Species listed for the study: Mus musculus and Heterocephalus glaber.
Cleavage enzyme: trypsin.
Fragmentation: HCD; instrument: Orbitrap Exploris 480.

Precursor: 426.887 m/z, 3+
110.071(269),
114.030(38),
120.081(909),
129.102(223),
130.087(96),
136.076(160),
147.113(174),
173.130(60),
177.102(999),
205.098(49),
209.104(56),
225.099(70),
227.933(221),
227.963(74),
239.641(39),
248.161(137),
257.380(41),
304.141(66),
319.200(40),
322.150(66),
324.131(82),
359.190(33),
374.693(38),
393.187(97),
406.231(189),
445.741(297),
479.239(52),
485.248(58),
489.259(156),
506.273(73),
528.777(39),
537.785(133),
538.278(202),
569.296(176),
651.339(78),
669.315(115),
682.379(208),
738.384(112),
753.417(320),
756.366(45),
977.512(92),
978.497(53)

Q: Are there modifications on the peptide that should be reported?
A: No, none to report.

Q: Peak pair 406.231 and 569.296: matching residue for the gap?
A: The difference is 163.065, which corresponds to tyrosine (Y), residue mass 163.063.

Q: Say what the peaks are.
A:
  147.113 y1
  248.161 y2
  319.200 y3
  406.231 y4
  569.296 y5
  682.379 y6
  753.417 y7
  445.741 y8++
  977.512 y9
  489.259 y9++
  537.785 y10++
  205.098 b2
  129.102 y1-H2O
  130.087 y1-NH3
  528.777 y10-H2O++
  177.102 a2
  209.104 int HA
  225.099 int SH
  304.141 int PSH-H2O
  322.150 int PSH
  393.187 int PSHA
  506.273 int PSHAL
  110.071 immonium H
  120.081 immonium F
  136.076 immonium Y

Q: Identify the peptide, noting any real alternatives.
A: GFPSHALYSATK
Estimated confidence: high

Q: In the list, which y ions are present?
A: y1, y2, y3, y4, y5, y6, y7, y8, y9 and y10.

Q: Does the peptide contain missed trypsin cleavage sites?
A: Missed cleavages: none.

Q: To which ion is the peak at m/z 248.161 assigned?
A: m/z 248.161 corresponds to y2, i.e. the last 2 residues (TK), charge 1+.

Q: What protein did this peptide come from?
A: 17beta-estradiol 17-dehydrogenase (LOC101723489, A0AAX6QRV9, Heterocephalus glaber), residues 66 to 77 (not unique: other genes encoding it, 1).